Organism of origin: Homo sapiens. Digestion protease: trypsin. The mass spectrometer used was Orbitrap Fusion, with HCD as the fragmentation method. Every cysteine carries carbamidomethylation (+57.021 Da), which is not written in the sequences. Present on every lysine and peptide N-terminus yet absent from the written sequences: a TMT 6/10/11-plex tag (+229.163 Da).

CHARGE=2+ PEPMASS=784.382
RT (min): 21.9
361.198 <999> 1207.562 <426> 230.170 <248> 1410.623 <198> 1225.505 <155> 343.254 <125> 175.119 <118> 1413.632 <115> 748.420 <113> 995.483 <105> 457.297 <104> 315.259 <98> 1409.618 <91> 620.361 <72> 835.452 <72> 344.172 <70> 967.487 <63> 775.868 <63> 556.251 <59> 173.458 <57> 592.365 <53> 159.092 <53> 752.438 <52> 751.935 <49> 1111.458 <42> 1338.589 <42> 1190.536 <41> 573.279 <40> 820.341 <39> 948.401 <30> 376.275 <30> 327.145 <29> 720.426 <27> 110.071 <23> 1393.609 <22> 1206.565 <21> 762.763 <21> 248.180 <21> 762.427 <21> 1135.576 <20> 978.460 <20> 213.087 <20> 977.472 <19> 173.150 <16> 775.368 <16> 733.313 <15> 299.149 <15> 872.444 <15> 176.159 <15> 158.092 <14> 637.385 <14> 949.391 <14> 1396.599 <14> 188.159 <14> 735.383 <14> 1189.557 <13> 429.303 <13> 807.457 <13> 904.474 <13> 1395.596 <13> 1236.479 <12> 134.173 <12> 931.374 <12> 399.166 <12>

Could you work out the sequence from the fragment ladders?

The precursor at m/z 784.382, charge 2+, has a neutral mass of 1566.749 Da.

Stepping through the y ions from the C-terminus, beginning from water plus a proton (19.018):
y1 175.119: +156.101 = R
y2 361.198: +186.079 = W
y4 573.279: +212.081 = a gap, perhaps D + P
y5 733.313: +160.034 = C(+57.02)
y6 820.341: +87.028 = S
y7 948.401: +128.060 = Q
y8 1111.458: +163.057 = Y
y9 1225.505: +114.047 = N
Taking the last y ion from MH+ leaves 342.25 = L/I with the terminal +229.16

b ions: N-terminus first, starting mass one proton (1.007):
b1 343.254: +342.247 = L/I with the terminal +229.16
b2 457.297: +114.043 = N
b3 620.361: +163.064 = Y
b4 748.420: +128.059 = Q
b5 835.452: +87.032 = S
b6 995.483: +160.031 = C(+57.02)
b8 1207.562: +212.079 = a gap, perhaps D + P
From the last b ion to the whole peptide (MH+, less water): 342.18 = a gap, perhaps R + W

Reading, N- to C-terminus: LNYQSC<gap 212.079>WR (unresolved stretches are given as masses). L is written for L/I.

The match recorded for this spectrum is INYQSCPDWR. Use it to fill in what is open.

PD accounts for the 212.079 gap (calc. 212.080).
Whole peptide: calculated 1566.745 Da, measured 1566.749.

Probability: 99%
Fragment matches: 361.198 -> y2 | 1207.562 -> b8 | 230.170 -> cleaved tag | 1225.505 -> y9 | 343.254 -> b1 | 175.119 -> y1 | 748.420 -> b4 | 995.483 -> b6 | 457.297 -> b2 | 315.259 -> a1 | 620.361 -> b3 | 835.452 -> b5 | 344.172 -> y2-NH3 | 967.487 -> a6 | 775.868 -> p-NH3²⁺ | 556.251 -> y4-NH3 | 592.365 -> a3 | 159.092 -> imm. W | 1111.458 -> y8 | 1190.536 -> b8-NH3 | 573.279 -> y4 | 820.341 -> y6 | 948.401 -> y7 | 720.426 -> a4 | 978.460 -> b6-NH3 | 213.087 -> internal-PD | 977.472 -> b6-H2O | 775.368 -> p-H2O²⁺ | 733.313 -> y5 | 158.092 -> y1-NH3 | 1189.557 -> b8-H2O | 429.303 -> a2 | 807.457 -> a5 | 931.374 -> y7-NH3 | 399.166 -> internal-PDW